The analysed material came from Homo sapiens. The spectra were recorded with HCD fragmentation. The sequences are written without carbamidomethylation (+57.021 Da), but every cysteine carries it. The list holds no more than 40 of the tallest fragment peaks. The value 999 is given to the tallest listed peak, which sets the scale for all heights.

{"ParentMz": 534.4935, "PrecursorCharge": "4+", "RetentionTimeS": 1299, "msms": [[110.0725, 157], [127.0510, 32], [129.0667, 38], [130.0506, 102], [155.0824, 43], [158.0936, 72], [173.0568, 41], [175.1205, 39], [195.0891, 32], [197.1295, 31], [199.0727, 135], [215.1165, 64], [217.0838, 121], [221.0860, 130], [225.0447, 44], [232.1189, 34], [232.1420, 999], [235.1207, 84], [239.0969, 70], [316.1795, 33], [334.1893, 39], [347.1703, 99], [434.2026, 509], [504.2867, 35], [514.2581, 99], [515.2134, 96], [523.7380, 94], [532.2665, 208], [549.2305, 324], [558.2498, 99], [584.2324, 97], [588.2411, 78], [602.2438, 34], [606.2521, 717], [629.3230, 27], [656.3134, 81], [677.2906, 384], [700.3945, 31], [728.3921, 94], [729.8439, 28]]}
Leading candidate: VPHGISHPGSSGESEAGDSDGR
Estimated confidence: 0.99
Calculated monoisotopic mass: 2133.9312 Da | Error: +6.4 ppm | Protein's organism: Homo sapiens | Order not fixed by the main ion series: V1-P2, G4-H7, P8-E15
Fragment matches:
232.1420 y2
606.2521 y6
434.2026 y4
677.2906 y7
549.2305 y5
110.0725 imm H
199.0727 int. ES-H2O
217.0838 int. ES
347.1703 y3
515.2134 int. PGSSGE
728.3921 b7
235.1207 int. PH
656.3134 b14-H2O^2+
588.2411 y6-H2O
158.0936 y1-NH3
215.1165 y2-NH3
155.0824 int. PG
173.0568 int. GD
334.1893 b3
175.1205 y1
129.0667 int. AG
316.1795 b3-H2O
195.0891 int. HG
700.3945 a7
197.1295 b2
729.8439 b15^2+
629.3230 int. PHGISH